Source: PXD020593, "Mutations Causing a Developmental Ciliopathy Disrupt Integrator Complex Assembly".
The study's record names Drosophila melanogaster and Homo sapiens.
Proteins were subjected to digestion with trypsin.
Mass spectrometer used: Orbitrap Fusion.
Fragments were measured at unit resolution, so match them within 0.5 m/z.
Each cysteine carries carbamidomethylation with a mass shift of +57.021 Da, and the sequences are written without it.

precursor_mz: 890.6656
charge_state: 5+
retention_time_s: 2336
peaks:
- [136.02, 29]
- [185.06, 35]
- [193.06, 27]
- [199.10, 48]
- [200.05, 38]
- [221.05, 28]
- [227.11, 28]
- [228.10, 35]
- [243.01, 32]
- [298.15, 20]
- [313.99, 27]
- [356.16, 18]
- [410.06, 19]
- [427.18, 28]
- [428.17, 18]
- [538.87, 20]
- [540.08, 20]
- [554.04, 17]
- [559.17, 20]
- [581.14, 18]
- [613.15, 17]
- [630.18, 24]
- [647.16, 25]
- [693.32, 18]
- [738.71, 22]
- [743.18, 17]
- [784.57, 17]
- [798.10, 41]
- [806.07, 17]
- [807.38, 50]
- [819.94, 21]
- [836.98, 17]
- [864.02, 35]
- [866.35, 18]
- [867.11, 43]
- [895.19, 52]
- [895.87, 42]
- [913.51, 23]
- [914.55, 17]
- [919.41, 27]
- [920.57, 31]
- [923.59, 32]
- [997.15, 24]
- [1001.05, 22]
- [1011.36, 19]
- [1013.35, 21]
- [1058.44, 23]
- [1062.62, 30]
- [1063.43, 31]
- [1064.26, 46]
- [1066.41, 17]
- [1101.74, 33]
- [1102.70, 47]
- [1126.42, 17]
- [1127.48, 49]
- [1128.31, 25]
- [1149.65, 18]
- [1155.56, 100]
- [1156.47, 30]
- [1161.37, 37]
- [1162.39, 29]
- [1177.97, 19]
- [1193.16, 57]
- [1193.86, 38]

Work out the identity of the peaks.
m/z 1161.37: y9
m/z 807.38: y13^2
m/z 864.02: y14^2
m/z 913.51: y15^2
m/z 1062.62: y18^2
m/z 1127.48: y19^2
m/z 836.98: y22^3
m/z 920.57: y24^3
m/z 1001.05: y26^3
m/z 1155.56: y30^3
m/z 1193.16: y31^3
m/z 221.05: b2
m/z 647.16: b6
m/z 559.17: b5-17
m/z 193.06: a2
m/z 136.02: immonium Y
m/z 1162.39: y9 M+1

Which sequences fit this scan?
GYINQALILCDGMLEHLGVVEANLVIHTTLPELNKFEER
Assignment confidence: secure